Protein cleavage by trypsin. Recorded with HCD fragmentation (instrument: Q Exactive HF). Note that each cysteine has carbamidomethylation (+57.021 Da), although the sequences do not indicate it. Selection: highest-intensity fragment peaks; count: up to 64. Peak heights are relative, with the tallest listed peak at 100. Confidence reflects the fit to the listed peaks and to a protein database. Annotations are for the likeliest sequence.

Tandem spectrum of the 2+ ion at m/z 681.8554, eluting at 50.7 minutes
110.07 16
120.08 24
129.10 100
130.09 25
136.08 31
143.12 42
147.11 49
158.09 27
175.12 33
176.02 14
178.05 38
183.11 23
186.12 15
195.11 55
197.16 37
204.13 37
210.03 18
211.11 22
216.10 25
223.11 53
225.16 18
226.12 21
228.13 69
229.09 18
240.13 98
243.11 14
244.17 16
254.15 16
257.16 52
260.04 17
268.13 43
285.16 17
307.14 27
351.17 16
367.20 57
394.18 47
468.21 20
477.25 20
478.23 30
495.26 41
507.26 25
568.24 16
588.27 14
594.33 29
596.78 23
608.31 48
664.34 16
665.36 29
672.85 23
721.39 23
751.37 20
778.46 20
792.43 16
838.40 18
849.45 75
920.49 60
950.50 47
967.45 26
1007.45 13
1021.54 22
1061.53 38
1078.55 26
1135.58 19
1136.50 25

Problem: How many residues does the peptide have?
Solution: Residue count: 13.

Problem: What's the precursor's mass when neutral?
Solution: 1361.696 Da; that is (m/z − 1.00728) times 2.

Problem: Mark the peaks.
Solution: 129.10 y1-18, 130.09 y1-17, 147.11 y1, 211.11 b2-17, 228.13 b2, 307.14 y2, 394.18 y3, 507.26 y4, 608.31 y5, 672.85 p-18^2+, 721.39 y6, 792.43 y7, 849.45 y8, 920.49 y9, 1021.54 y10, 1135.58 y11

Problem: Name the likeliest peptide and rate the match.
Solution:
#1 LNNTAGAITLSCK (99%)

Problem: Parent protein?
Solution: Asparaginase (GEV33_014135, A0A8J6H7A1), residues 258 to 270.

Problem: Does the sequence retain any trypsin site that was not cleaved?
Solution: It has none.